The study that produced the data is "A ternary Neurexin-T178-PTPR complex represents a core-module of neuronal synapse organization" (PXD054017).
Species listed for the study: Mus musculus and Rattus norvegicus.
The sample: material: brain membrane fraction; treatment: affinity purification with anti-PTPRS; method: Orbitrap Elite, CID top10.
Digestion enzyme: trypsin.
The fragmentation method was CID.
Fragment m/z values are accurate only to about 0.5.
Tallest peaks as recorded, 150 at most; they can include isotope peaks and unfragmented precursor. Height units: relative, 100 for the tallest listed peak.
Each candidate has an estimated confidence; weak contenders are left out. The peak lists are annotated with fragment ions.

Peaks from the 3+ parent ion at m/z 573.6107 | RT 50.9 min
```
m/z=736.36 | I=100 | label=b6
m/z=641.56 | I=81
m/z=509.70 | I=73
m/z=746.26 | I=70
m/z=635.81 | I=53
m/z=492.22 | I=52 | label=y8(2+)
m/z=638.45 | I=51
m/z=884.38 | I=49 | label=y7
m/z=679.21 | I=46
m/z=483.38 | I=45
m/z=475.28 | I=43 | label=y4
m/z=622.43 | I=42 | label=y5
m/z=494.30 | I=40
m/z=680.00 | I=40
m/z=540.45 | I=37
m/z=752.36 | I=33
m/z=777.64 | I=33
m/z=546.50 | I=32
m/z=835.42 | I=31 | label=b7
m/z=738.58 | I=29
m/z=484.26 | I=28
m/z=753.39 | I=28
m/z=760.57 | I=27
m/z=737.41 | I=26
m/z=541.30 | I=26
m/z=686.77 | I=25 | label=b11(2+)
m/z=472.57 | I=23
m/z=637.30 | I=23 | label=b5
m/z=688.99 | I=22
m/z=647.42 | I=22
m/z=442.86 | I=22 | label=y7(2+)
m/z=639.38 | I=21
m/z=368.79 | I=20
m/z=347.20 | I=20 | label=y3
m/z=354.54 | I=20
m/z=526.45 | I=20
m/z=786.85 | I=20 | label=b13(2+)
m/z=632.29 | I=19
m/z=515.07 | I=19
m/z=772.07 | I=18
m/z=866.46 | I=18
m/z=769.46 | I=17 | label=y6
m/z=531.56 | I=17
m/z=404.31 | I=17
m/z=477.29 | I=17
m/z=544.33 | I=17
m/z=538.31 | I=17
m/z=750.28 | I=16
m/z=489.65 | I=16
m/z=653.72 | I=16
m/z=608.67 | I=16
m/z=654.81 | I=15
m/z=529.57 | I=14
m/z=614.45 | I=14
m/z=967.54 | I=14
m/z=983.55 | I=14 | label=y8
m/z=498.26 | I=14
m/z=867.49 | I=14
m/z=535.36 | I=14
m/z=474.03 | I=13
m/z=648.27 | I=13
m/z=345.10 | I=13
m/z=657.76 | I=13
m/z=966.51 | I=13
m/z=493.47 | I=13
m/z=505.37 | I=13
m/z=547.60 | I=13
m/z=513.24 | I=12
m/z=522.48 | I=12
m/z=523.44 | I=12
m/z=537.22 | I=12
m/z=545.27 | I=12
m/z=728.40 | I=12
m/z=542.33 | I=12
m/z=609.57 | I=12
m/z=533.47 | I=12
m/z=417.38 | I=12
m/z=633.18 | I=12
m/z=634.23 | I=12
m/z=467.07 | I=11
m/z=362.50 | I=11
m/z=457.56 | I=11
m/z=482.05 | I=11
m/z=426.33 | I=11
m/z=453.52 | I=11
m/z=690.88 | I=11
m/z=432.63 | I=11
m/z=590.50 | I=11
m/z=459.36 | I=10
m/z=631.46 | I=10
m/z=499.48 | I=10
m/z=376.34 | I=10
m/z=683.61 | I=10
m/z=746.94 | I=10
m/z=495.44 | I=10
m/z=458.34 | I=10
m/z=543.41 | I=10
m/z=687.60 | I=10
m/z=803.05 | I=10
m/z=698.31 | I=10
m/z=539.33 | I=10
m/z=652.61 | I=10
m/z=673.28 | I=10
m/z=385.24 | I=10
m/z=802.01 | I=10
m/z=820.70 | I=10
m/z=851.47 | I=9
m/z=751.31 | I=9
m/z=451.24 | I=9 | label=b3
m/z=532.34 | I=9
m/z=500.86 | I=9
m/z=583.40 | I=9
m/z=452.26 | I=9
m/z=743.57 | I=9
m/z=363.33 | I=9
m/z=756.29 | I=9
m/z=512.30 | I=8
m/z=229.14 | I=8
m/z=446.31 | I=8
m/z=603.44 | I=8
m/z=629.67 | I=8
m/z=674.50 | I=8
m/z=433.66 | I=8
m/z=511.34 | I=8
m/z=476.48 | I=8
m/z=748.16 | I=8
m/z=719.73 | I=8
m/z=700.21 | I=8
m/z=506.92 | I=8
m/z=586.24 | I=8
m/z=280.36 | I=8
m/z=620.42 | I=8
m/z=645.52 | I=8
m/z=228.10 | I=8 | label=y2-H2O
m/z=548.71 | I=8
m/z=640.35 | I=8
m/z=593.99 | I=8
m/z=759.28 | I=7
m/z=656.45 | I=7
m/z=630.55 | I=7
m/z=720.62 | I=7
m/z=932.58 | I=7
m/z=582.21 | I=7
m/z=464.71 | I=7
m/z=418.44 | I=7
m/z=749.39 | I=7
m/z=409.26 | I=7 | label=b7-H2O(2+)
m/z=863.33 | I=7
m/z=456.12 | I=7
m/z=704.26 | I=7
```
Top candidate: MRYEGVVDM[Oxidation]FQTVK
Probability: 99%
Modifications: oxidation on M9 | Chemical formula: C75H119N19O23S2 | Calculated monoisotopic mass: 1717.8168 Da | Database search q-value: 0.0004 | Measured neutral mass: 1717.810 Da | Residues the ladder does not order: M1-Y3, E4-G5, T12-V13